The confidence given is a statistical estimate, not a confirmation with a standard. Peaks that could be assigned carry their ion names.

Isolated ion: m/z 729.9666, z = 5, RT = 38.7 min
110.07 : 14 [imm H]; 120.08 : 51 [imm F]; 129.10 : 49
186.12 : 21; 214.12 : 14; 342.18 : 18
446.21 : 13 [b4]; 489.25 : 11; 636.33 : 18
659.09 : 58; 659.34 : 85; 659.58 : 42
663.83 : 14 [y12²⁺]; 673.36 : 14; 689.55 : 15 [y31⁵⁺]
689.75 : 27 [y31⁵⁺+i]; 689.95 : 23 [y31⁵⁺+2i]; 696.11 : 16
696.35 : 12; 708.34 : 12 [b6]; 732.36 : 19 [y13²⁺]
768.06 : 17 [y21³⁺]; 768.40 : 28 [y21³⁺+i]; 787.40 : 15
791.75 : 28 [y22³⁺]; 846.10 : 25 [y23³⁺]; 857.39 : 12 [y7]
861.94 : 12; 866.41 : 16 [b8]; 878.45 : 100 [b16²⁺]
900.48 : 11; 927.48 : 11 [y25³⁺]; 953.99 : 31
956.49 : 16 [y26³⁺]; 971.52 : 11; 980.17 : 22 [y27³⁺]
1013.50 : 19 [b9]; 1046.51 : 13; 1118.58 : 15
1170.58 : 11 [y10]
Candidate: AMKDYVASFPYAAIARDQLAHGVAELSTHDNQR (prob. 90%)
Chemical formula: C159H245N47O50S | Calculated monoisotopic mass: 3644.7794 Da | Bonds covered: 14 of 32 | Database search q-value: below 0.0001 | Precursor neutral mass: 3644.797 Da

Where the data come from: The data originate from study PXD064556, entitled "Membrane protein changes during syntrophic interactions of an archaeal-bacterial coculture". Organisms in this study: Nitratidesulfovibrio vulgaris str. Hildenborough and Methanococcus maripaludis S2. Sample details: material: whole cells; medium: CCMA medium, anaerobic, 37 °C; time: stationary phase. Protease: trypsin. Spectra were acquired by HCD fragmentation; the instrument was Orbitrap Exploris 480.